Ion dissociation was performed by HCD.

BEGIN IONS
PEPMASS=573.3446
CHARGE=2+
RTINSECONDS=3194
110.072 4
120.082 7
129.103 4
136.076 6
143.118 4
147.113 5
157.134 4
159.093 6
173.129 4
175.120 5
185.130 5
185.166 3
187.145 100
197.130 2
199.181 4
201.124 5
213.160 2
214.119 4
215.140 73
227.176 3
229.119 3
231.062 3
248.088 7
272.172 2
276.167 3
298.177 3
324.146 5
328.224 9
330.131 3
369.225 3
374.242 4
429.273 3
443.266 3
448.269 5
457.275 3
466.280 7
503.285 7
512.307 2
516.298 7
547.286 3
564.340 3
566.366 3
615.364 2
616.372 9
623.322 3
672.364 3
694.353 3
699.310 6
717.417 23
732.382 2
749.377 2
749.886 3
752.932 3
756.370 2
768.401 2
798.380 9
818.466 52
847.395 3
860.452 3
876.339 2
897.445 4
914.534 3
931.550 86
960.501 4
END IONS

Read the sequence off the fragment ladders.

The precursor ion (m/z 573.3446, charge 2+) has a neutral mass of 1144.675 Da.

y series, C-terminal residue first, counted from water plus a proton (19.018):
y1 147.113: +128.095 = K
y3 374.242: +227.129 = maybe A + R, or L/I + N, or Q + V; order not shown
y4 503.285: +129.043 = E
y5 616.372: +113.087 = L/I
y6 717.417: +101.045 = T
y7 818.466: +101.049 = T
y8 931.550: +113.084 = L/I
The last y ion falls 214.13 short of MH+, which corresponds to maybe L/I + T; order not shown

Start at 1.007 (a proton) and follow the b series from the N-terminus:
b2 215.140: +214.133 = maybe L/I + T; order not shown
b3 328.224: +113.084 = L/I
b4 429.273: +101.049 = T

The steps fix {214.133}LTTLE{227.129}K, where a mass stands for residues that they leave open. Leu and Ile weigh the same, so both are written L.

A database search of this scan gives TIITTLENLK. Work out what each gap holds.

214.133 Da is TI, whose residues add up to 214.132.
227.129 Da is NL, whose residues add up to 227.127.
The whole peptide comes to 1144.670 Da, against 1144.675 measured.

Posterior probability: 99%
Peak assignments: y1-H2O at 129.103, y1 at 147.113, a2 at 187.145, b2-H2O at 197.130, internal II-CO at 199.181, b2 at 215.140, internal II at 227.176, b3 at 328.224, y3 at 374.242, b4 at 429.273, y8-H2O 2+ at 457.275, y8 2+ at 466.280, y4 at 503.285, b5-H2O at 512.307, p-H2O 2+ at 564.340, y5 at 616.372, y6 at 717.417, y7 at 818.466, y8 at 931.550